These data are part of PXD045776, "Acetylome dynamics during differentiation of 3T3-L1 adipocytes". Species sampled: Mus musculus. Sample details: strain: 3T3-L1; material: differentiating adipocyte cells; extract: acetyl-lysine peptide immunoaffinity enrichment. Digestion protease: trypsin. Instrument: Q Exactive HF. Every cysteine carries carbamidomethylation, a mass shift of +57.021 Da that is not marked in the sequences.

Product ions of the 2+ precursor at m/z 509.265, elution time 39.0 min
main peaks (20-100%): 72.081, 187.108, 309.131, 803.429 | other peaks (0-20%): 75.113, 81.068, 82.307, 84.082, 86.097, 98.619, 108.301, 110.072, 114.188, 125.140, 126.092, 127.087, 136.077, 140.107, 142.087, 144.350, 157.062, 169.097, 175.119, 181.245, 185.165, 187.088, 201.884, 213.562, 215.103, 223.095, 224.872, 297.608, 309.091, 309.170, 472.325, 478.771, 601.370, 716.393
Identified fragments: immonium V 72.081, immonium L/I 86.097, y1 175.119, a2 187.108, b2 215.103, y3 472.325, y4 601.370, y5 716.393, y6 803.429
Sequence: DVSDEK[Propionyl]LR
Certainty: probable, 90%
Alternatives: none
Theoretical neutral mass: 1016.5138 Da
Explained intensity: 50%
Cleavages seen: 5 of 7
Source protein: Citrate synthase, mitochondrial (Cs, Q9CZU6)
Precursor neutral mass: 1016.515 Da
Stretches of unproven order: D1-V2, K6-L7